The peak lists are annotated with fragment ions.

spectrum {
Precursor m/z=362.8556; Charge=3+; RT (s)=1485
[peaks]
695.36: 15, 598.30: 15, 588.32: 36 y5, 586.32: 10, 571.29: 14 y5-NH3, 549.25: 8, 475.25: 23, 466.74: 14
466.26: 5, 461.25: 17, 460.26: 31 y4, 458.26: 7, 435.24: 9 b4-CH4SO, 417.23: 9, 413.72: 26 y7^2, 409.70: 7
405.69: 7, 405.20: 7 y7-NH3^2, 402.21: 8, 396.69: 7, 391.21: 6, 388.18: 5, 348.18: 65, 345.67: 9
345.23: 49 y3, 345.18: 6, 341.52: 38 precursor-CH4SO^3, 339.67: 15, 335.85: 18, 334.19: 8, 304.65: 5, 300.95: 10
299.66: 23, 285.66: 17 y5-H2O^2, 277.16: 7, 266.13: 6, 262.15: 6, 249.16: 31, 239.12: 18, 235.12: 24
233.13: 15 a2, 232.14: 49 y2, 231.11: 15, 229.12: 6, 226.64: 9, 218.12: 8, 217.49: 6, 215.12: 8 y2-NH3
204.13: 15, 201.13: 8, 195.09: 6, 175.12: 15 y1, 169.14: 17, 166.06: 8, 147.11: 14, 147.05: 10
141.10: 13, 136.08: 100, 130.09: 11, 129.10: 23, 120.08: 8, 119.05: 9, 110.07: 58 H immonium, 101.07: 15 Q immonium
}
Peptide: M[+15.9949]ITHQDIGR - 99%
PTMs: oxidation on M1
Formula: C44H75N15O15S
Share of listed intensity explained: 36%
Bond coverage: 6 of 8
Order not shown by the fragments: M1-I2, T3-H4

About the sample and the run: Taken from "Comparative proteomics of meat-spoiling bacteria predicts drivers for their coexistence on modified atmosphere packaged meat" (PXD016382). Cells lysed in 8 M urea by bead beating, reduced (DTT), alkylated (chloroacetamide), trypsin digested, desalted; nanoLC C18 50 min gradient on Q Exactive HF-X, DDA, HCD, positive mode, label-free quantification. Recorded for this sample: material: bacterial cells; medium: meat simulation medium; time: exponential growth phase. Digestion enzyme: trypsin. Measured on Q Exactive HF-X (HCD).